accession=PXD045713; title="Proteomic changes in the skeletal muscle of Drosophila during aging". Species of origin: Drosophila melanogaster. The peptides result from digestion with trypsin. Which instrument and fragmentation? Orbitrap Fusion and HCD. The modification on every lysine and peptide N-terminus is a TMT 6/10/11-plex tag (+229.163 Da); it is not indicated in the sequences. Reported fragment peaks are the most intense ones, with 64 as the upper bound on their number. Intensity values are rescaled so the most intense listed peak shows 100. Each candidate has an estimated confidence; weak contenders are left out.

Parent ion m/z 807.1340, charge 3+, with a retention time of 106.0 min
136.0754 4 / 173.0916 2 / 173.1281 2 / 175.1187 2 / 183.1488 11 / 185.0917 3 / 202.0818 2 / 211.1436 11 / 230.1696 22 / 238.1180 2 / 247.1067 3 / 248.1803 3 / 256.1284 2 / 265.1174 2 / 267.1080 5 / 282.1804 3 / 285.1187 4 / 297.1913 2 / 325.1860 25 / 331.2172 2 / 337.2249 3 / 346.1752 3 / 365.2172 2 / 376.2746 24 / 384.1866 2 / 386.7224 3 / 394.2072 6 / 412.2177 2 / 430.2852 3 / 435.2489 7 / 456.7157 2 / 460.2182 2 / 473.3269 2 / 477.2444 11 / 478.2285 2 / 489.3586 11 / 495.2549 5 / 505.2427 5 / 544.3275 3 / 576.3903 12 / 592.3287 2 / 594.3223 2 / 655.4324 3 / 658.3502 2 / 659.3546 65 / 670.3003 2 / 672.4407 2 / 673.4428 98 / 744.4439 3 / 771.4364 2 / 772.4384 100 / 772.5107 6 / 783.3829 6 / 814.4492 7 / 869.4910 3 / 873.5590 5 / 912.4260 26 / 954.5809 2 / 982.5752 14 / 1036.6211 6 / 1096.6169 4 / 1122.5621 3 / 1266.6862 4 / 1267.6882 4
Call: TVNDIPINSTVYTVPSLK
Reliability: 0.99
Close rivals: nothing close
Modifications: only the fixed ones | Formula: C104[13C]8H185N23[15N]2O33 | Calculated mass: 2418.3776 Da | Share of listed intensity explained: 78% | Bond coverage: 15 of 17 | Measured neutral mass: 2418.380 Da
Labelled peaks: 772.4384 = b5, 673.4428 = y4, 659.3546 = b4, 325.1860 = PIN internal, 376.2746 = y1, 230.1696 = cleaved tag, 982.5752 = b7, 576.3903 = y3, 183.1488 = IP-CO internal, 211.1436 = IP internal, 489.3586 = y2, 772.5107 = y5, 1036.6211 = y7, 873.5590 = y6, 136.0754 = imm Y, 1096.6169 = b8, 1267.6882 = b10-H2O 13C, 1266.6862 = b10-H2O, 869.4910 = b6, 337.2249 = y4++, 247.1067 = YT-H2O internal, 430.2852 = b2, 544.3275 = b3, 744.4439 = a5, 185.0917 = PS internal, 655.4324 = y4-H2O, 202.0818 = NS internal, 331.2172 = b1, 412.2177 = PINS internal, 265.1174 = YT internal, 954.5809 = a7